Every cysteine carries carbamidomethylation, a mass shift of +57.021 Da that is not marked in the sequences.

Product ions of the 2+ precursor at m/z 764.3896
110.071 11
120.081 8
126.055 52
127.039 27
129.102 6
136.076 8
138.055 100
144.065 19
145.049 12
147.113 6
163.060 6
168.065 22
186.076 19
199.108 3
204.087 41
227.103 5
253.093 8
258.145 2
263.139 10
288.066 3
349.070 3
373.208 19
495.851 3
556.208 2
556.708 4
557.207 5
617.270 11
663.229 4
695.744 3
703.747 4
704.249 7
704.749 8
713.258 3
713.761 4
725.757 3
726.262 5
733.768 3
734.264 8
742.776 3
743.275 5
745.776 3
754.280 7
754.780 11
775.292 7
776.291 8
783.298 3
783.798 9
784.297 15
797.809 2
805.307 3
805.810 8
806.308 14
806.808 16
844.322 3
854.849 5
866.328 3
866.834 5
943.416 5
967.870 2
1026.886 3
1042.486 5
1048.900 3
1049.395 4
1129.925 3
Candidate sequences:
1) HDLSFLDDVIPEK - 45%
2) another sequence or form - 55%
Peak identities: 147.113 y1; 373.208 y3; 253.093 b2; 943.416 b8; 1042.486 b9; 129.102 y1-H2O; 258.145 y2-H2O; 110.071 imm. H; 120.081 imm. F

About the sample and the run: Species sampled: Bos taurus. Recorded for this sample: material: rod outer segment membranes. The peptides come from proteins digested with trypsin. The instrument was Orbitrap Exploris 480, and the fragmentation method was HCD.